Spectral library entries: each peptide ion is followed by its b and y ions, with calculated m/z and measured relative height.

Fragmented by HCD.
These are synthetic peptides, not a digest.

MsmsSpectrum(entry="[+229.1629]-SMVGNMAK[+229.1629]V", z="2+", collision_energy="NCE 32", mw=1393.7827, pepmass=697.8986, mz=np.array([317.202,448.243,475.344,546.381,547.311,604.333,639.359,677.422,718.376,791.465,848.486,849.416,920.453,947.555,1078.595]), rel=np.array([42.0,45.0,29.0,24.0,51.0,12.0,100.0,18.0,23.0,12.0,72.0,21.0,22.0,37.0,21.0]), label=["b1","b2","y2","y3","b3","b4","b8++","y4","b5","y5","y6","b6","b7","y7","y8"])

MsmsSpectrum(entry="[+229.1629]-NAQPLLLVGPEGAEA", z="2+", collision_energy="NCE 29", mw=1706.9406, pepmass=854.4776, mz=np.array([219.098,344.213,347.156,415.250,543.309,573.251,630.273,729.341,753.446,842.425,866.530,979.614,1078.682,1135.704,1165.646,1361.799,1489.858]), rel=np.array([3.0,2.0,2.0,4.0,35.0,21.0,53.0,11.0,19.0,8.0,53.0,64.0,100.0,39.0,2.0,5.0,2.0]), label=["y2","b1","y4","b2","b3","y6","y7","y8","b5","y9","b6","b7","b8","b9","y12","b11","b13"])

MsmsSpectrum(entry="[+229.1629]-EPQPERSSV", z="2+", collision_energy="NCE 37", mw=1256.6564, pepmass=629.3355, mz=np.array([118.086,205.118,292.150,359.213,448.251,450.233,456.266,483.764,527.280,570.796,584.324,674.347,802.405,810.419,899.458]), rel=np.array([2.0,7.0,1.0,100.0,15.0,2.0,5.0,20.0,5.0,9.0,53.0,17.0,3.0,10.0,73.0]), label=["y1","y2","y3","b1","y4","y8++","b2","b6++","b7++","b8++","b3","y6","y7","b5","y8"])

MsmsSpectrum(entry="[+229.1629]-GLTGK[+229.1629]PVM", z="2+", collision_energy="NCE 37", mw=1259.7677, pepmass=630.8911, mz=np.array([249.127,287.192,346.180,400.276,458.305,501.323,506.831,556.366,558.345,703.437,861.507,915.603,974.591]), rel=np.array([2.0,31.0,15.0,30.0,100.0,25.0,11.0,66.0,14.0,9.0,18.0,6.0,7.0]), label=["y2","b1","y3","b2","b5++","b3","b6++","b7++","b4","y4","y6","b5","y7"])

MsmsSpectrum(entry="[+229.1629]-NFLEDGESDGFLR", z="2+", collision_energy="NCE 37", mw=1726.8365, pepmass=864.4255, mz=np.array([175.119,288.203,344.213,435.271,491.282,492.293,604.366,607.320,694.352,733.408,823.394,848.435,880.416,905.457,995.443,1034.499,1121.531,1124.485,1236.558,1237.570,1293.580,1384.638,1440.648,1553.732]), rel=np.array([36.0,4.0,36.0,2.0,28.0,100.0,20.0,3.0,13.0,16.0,1.0,30.0,46.0,7.0,9.0,8.0,2.0,6.0,13.0,13.0,8.0,5.0,3.0,3.0]), label=["y1","y2","b1","y3","b2","y4","b3","y5","y6","b4","y7","b5","y8","b6","y9","b7","b8","y10","b9","y11","b10","y12","b11","b12"])

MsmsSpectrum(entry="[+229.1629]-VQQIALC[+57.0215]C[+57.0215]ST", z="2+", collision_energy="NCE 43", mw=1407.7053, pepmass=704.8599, mz=np.array([120.066,207.098,329.239,367.128,457.297,585.356,698.440,769.477,882.561,1042.592]), rel=np.array([5.0,4.0,24.0,3.0,38.0,100.0,51.0,67.0,12.0,1.0]), label=["y1","y2","b1","y3","b2","b3","b4","b5","b6","b7"])

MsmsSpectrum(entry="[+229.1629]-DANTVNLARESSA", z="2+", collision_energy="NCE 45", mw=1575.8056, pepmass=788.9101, mz=np.array([177.087,345.197,393.162,416.234,524.275,530.277,549.263,581.297,592.833,620.300,631.325,730.393,733.384,844.436,847.427,946.495,957.520,1028.557,1047.543,1161.586,1232.623]), rel=np.array([14.0,100.0,1.0,33.0,1.0,62.0,11.0,1.0,2.0,8.0,79.0,28.0,6.0,39.0,5.0,4.0,5.0,5.0,3.0,8.0,13.0]), label=["y2","b1","y4","b2","y10++","b3","y5","y11++","b9++","y6","b4","b5","y7","b6","y8","y9","b7","b8","y10","y11","y12"])

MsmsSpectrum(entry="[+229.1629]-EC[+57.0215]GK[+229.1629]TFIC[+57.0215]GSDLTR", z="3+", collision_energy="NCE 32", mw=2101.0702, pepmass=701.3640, mz=np.array([175.119,276.167,359.213,389.251,467.265,504.278,517.789,519.243,576.265,591.310,647.865,727.880,756.391,763.914,792.424,799.907,808.362,857.421,872.440,913.963,921.446,964.487,1068.514,1169.562]), rel=np.array([44.0,6.0,18.0,83.0,10.0,4.0,16.0,5.0,2.0,34.0,34.0,15.0,7.0,2.0,6.0,6.0,18.0,100.0,17.0,10.0,14.0,20.0,8.0,6.0]), label=["y1","y2","b1","y3","b4++","y4","b5++","b2","b3","y5","b7++","b8++","b9++","y11++","y12++","b10++","y7","b11++","y13++","b12++","y8","b13++","y9","y10"])

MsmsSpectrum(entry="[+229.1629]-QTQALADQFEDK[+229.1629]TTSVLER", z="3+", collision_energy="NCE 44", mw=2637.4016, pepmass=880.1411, mz=np.array([120.081,175.119,304.162,358.229,417.246,459.276,516.314,581.853,587.335,603.346,639.367,658.372,704.394,771.456,805.441,841.452,842.493,917.491,957.520,1085.579,1162.699,1277.726,1476.717,1681.896]), rel=np.array([28.0,97.0,11.0,84.0,11.0,41.0,12.0,10.0,94.0,13.0,4.0,100.0,15.0,30.0,15.0,3.0,14.0,3.0,31.0,7.0,14.0,4.0,3.0,3.0]), label=["Imm-F","y1","y2","b1","y3","b2","y4","y8++","b3","y5","y9++","b4","y6","b5","y7","y12++","b6","b12++","b7","b8","y8","y9","b11","y12"])

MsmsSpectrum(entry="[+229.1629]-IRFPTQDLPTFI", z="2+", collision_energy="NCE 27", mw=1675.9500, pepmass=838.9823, mz=np.array([279.170,343.254,380.218,477.271,486.795,499.355,544.309,590.355,600.851,646.424,649.377,699.901,773.435,972.583,1087.610,1200.694,1334.710,1398.794]), rel=np.array([25.0,5.0,3.0,76.0,3.0,5.0,100.0,23.0,60.0,6.0,31.0,89.0,96.0,4.0,35.0,57.0,3.0,7.0]), label=["y2","b1","y3","y4","b6++","b2","b7++","y5","b8++","b3","b9++","b10++","b11++","b6","b7","b8","y11","b10"])